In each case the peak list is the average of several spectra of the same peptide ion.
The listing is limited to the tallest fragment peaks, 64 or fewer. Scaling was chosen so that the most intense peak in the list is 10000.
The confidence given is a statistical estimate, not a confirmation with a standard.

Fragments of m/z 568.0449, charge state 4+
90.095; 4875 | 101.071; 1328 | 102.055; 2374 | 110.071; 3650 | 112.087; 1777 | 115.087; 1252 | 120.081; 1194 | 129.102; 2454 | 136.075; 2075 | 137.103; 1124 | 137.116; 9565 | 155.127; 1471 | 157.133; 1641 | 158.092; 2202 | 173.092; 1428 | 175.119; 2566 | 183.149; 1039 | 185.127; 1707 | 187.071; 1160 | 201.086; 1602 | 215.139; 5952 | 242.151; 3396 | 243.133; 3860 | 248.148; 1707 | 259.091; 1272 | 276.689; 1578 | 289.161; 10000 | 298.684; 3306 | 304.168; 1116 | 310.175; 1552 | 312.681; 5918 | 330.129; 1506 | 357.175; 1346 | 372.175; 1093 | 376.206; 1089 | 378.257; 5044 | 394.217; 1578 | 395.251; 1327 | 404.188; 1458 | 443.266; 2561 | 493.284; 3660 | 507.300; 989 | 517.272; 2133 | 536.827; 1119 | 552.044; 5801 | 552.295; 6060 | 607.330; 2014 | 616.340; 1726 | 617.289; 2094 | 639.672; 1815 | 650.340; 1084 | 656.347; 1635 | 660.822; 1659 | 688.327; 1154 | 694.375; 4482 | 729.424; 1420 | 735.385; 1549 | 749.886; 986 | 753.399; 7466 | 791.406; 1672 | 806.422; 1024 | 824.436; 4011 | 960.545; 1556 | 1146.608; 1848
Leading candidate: RVRPDM[Oxidation]AQNNADRLVIDGGR, 0.99
PTMs: oxidation on M6
Elemental formula: C91H157N35O31S
Intensity explained: 32%
Source protein: Antigen 43 (flu, P39180)
Order taken from the database: R1-D5, A7-Q8, N9-D12
Fragment annotation: immonium Q at 101.07; immonium R-NH3 at 112.09; b2-NH3++ at 120.08; y1-NH3 at 158.09; y1 at 175.12; y3 at 289.16; b5-NH3++ at 304.17; b5++ at 312.68; b3-NH3 at 395.25; y4 at 404.19; y8++ at 443.27; y5 at 517.27; p-CH4SO++++ at 552.04; p-CH4SO++++ isotope at 552.30; b5-NH3 at 607.33; y6 at 616.34; y12++ at 650.34; y7 at 729.42; y14++ at 749.89

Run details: Sample species: Escherichia coli. Fragmentation was carried out by HCD.